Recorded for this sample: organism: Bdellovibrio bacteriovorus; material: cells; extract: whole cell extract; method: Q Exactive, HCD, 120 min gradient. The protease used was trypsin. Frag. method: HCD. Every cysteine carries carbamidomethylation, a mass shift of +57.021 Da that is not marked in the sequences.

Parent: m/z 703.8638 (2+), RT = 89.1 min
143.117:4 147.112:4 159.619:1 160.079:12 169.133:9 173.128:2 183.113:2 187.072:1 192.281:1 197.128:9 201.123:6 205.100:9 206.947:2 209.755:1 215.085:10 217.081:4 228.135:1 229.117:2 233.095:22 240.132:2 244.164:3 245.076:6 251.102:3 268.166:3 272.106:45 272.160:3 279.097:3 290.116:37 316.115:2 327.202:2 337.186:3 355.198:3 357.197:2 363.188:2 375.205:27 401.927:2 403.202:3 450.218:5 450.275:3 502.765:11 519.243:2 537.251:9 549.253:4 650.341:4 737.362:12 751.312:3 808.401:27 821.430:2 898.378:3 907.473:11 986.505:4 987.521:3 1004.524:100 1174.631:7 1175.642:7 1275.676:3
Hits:
1. MTGLPVASISSSEK, firm, 99%
Modifications: none
Calculated mass: 1405.7123 Da
Precursor error: +0.5 ppm
Backbone bonds with an ion: 12 of 13
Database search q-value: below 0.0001
Taxon: Bdellovibrio bacteriovorus
Peak annotations:
- 147.11: y(1) +K
- 363.19: y(3) +SE
- 450.22: y(4) +S
- 537.25: y(5) +S
- 650.34: y(6) +I
- 737.36: y(7) +S
- 808.40: y(8) +A
- 907.47: y(9) +V
- 1004.52: y(10) +P
- 502.77: y(10)^2
- 1174.63: y(12) +GL
- 1275.68: y(13) +T
- 233.10: b(2) +MT
- 290.12: b(3) +G
- 403.20: b(4) +L
- 519.24: y(5)-H2O
- 986.51: y(10)-H2O
- 215.09: b(2)-H2O
- 272.11: b(3)-H2O
- 205.10: a(2)
- 375.21: a(4)
- 169.13: int. PV-CO
- 173.13: int. SI-CO
- 183.11: int. SI-H2O
- 197.13: int. PV
- 201.12: int. SI
- 217.08: int. SE
- 268.17: int. GLP
- 272.16: int. TGL
- 355.20: int. PVAS
- 1175.64: y(12)+i